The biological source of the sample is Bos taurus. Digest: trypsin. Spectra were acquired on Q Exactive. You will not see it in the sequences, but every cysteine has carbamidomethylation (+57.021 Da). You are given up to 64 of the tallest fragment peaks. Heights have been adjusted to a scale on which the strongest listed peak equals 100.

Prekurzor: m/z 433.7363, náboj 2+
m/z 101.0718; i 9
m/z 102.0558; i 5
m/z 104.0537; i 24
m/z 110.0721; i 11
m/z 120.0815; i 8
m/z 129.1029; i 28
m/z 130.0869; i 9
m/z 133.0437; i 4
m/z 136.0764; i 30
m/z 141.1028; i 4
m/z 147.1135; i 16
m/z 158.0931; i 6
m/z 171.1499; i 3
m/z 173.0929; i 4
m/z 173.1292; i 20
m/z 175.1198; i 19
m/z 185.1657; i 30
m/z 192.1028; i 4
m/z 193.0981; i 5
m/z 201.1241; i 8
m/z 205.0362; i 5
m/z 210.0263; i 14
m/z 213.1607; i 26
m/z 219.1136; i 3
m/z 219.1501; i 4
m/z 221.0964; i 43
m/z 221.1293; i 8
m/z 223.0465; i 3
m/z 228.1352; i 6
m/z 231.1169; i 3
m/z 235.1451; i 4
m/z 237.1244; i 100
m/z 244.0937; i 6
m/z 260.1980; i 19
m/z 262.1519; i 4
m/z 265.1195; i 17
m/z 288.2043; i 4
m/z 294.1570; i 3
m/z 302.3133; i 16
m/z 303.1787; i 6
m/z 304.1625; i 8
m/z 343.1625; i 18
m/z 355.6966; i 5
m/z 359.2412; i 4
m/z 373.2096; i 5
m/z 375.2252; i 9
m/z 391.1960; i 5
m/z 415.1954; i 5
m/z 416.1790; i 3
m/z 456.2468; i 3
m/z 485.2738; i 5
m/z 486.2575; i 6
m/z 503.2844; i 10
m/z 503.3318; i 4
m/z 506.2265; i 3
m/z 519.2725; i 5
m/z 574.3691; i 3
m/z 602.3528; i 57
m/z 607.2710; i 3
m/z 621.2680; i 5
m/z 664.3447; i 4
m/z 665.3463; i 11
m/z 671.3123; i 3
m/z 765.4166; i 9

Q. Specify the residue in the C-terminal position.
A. Lysine, i.e. K.

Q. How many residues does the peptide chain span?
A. 7 residues in total.

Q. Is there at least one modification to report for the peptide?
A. None.

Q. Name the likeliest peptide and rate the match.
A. TYVQDLK, secure

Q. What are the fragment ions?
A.
m/z 147.1135: y1
m/z 260.1980: y2
m/z 375.2252: y3
m/z 503.2844: y4
m/z 602.3528: y5
m/z 765.4166: y6
m/z 265.1195: b2
m/z 607.2710: b5
m/z 129.1029: y1-H2O
m/z 130.0869: y1-NH3
m/z 485.2738: y4-H2O
m/z 486.2575: y4-NH3
m/z 237.1244: a2
m/z 343.1625: internal VQD
m/z 391.1960: internal YVQ
m/z 456.2468: internal VQDL
m/z 506.2265: internal YVQD
m/z 101.0718: imm. Q
m/z 136.0764: imm. Y

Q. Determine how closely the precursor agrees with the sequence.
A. Theory gives m/z 433.7345; the error is then +4.1 ppm.

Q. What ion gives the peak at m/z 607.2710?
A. The ion observed at m/z 607.2710 is b5. It represents the first 5 residues (TYVQD), charge 1+.